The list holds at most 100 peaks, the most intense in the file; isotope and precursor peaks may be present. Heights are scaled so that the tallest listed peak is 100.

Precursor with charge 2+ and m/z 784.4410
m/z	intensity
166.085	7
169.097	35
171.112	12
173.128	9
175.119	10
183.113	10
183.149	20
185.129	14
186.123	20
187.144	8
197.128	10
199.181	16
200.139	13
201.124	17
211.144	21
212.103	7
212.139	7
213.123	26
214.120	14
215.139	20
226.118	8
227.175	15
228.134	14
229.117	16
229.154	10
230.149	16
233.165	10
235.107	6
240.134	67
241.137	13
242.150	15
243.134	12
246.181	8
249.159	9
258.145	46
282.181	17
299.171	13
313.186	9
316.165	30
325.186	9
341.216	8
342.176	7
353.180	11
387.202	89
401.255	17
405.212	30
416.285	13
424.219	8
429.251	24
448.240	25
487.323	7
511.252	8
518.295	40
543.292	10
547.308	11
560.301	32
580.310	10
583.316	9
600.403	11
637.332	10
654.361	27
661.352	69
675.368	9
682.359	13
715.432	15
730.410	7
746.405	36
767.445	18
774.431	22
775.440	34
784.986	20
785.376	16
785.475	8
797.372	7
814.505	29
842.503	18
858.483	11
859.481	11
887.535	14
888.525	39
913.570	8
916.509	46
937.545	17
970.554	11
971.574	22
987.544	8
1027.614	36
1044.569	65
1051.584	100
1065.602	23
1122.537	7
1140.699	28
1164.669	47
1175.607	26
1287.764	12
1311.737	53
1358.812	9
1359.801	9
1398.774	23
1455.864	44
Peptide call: (cam)-LSFLYLITGNLEK (confidence 70%) / anything else (confidence 30%)
Measured neutral mass: 1566.867 Da
Explained peaks: 387.202 (b3-H2O); 661.352 (y6); 240.134 (b2-H2O); 258.145 (b2); 518.295 (b4); 775.440 (prec-H2O 2+); 560.301 (y5); 405.212 (b3); 1065.602 (b9); 774.431 (y7); 230.149 (a2); 241.137 (b2-H2O M+1); 171.112 (b1); 511.252 (int(SFLY)); 424.219 (int(FLY))

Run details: The sample comes from Mus musculus. The proteins were cleaved with trypsin. Acquired on timsTOF. Charge deconvolution was applied to those fragments whose charge was readable.